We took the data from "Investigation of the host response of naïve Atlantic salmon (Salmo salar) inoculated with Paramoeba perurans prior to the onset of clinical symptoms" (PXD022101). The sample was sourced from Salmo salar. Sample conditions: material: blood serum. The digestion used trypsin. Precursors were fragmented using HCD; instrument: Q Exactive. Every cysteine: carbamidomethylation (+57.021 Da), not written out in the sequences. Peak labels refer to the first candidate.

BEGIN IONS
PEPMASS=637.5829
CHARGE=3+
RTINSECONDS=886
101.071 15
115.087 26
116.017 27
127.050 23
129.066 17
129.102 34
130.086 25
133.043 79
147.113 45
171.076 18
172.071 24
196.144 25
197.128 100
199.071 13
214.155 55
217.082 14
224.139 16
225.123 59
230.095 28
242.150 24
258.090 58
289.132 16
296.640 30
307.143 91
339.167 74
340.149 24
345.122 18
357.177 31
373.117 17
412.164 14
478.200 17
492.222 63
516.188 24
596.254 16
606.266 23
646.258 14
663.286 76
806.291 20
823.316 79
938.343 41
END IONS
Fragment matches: [(147.11, "y1 +K"), (307.14, "y2 +C"), (492.22, "y4 +GQ"), (606.27, "y5 +N"), (663.29, "y6 +G"), (823.32, "y7 +C"), (412.16, "y7(2+)"), (938.34, "y8 +D"), (242.15, "b2 +QL"), (357.18, "b3 +D"), (129.10, "y1-H2O"), (130.09, "y1-NH3"), (289.13, "y2-H2O"), (646.26, "y6-NH3"), (806.29, "y7-NH3"), (224.14, "b2-H2O"), (225.12, "b2-NH3"), (339.17, "b3-H2O"), (340.15, "b3-NH3"), (596.25, "b5-H2O"), (101.07, "a1"), (214.16, "a2"), (172.07, "internal GN"), (199.07, "internal TD-H2O"), (217.08, "internal TD"), (230.10, "internal PC-CO"), (258.09, "internal PC"), (345.12, "internal PCS"), (373.12, "internal DPC"), (516.19, "internal PCSGN"), (133.04, "C(cam) immonium")]
Leading candidate: QLDPCSGNTDCGNGQCK (prob. 0.99)
Chemical formula: C71H115N25O31S3
Share of listed intensity explained: 80%
Backbone bonds with an ion: 9 of 16
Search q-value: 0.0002
Protein match: EGF-like domain-containing protein (LOC106606371, A0A1S3S0Q1)
Organism: Salmo salar
Precursor neutral mass: 1909.727 Da
Order not fixed by the main ion series: Q1-L2, P4-T9, G14-Q15